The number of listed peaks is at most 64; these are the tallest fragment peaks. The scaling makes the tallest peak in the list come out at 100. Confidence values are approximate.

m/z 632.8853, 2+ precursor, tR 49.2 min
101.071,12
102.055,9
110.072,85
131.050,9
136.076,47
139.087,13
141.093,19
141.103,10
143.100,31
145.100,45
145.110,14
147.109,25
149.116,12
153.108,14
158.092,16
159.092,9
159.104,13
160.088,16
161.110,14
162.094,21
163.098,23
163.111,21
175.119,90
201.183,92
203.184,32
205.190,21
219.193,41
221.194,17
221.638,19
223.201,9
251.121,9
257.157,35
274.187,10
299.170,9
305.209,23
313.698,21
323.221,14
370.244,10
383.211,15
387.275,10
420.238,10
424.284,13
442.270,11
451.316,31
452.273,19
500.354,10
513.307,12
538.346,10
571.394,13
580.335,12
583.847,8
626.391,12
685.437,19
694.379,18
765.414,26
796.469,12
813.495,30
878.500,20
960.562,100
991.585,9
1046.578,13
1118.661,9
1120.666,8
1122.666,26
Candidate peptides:
#1 [iTRAQ8plex]-FQNALLVR	about even
#2 [iTRAQ8plex]-FQNALIVR	about even
The sequence fits with Ile and with Leu.
Ions assigned (best match): imm. Q (101.071); y1-NH3 (158.092); y1 (175.119); y2-NH3 (257.157); y2 (274.187); internal-NAL (299.170); intact tag (305.209); y3-NH3 (370.244); y3 (387.275); a1 (424.284); b1 (452.273); y4 (500.354); y5 (571.394); b2 (580.335); y6 (685.437); b3 (694.379); b4 (765.414); y7-NH3 (796.469); y7 (813.495); b5 (878.500); b6 (991.585)

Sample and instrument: The sample was obtained from Homo sapiens. Recorded for this sample: material: uterosacral ligament connective tissue. The digest was prepared with trypsin. Instrument used: Q Exactive.